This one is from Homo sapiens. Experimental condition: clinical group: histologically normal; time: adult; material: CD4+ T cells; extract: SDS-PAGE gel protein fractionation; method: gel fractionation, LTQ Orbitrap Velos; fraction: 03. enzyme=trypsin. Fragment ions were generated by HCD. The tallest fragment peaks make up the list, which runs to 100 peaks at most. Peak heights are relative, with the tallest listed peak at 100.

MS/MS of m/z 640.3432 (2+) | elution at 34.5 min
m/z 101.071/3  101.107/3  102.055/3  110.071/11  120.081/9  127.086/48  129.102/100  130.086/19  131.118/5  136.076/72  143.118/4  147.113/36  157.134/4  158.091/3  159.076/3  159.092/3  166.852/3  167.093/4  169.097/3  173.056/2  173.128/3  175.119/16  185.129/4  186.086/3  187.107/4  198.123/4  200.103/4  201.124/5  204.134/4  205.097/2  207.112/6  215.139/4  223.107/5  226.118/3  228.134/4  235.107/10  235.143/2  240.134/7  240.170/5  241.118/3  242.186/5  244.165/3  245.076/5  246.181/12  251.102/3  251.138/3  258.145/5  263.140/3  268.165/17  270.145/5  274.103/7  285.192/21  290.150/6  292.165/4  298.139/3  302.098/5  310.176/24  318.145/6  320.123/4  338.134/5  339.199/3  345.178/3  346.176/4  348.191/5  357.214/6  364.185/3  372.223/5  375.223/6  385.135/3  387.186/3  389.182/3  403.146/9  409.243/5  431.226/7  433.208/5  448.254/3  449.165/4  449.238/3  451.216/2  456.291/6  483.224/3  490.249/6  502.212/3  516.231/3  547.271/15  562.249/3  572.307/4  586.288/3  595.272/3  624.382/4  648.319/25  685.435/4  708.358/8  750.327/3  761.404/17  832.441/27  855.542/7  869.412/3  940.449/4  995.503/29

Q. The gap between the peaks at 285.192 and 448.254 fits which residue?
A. The gap equals 163.062 and corresponds to tyrosine (Y), which has a residue mass of 163.063.

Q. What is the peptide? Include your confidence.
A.
1) (carb)-LKYALTGDEVK [good, 90%]

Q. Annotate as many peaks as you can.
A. {"101.11": "immonium K", "102.06": "immonium E", "129.10": "a_1", "130.09": "y_1-NH3", "136.08": "immonium Y", "147.11": "y_1", "157.13": "internal AL-CO", "159.08": "internal TG", "173.06": "internal GD", "185.13": "internal AL", "207.11": "internal YA-CO", "215.14": "internal LT", "235.11": "internal YA", "245.08": "internal DE", "246.18": "y_2", "268.17": "b_2-NH3", "274.10": "internal TGD", "285.19": "b_2", "292.17": "internal KY", "302.10": "internal GDE", "348.19": "internal YAL", "357.21": "y_3-H2O", "375.22": "y_3", "387.19": "internal LTGD", "403.15": "internal TGDE", "431.23": "b_3-NH3", "448.25": "b_3", "449.24": "internal YALT", "490.25": "y_4", "547.27": "y_5", "648.32": "y_6", "761.40": "y_7", "832.44": "y_8", "995.50": "y_9"}

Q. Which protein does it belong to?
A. Small ribosomal subunit protein eS4, X isoform (RPS4X, P62701), residues 52 to 62; number of other genes with the same peptide: 2.

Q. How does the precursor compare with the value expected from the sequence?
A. From the calculated m/z, 640.3483, an error of -7.9 ppm follows.

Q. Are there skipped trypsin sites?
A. Cleavage was missed after K2, for a total of 1.

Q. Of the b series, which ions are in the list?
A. b2 and b3.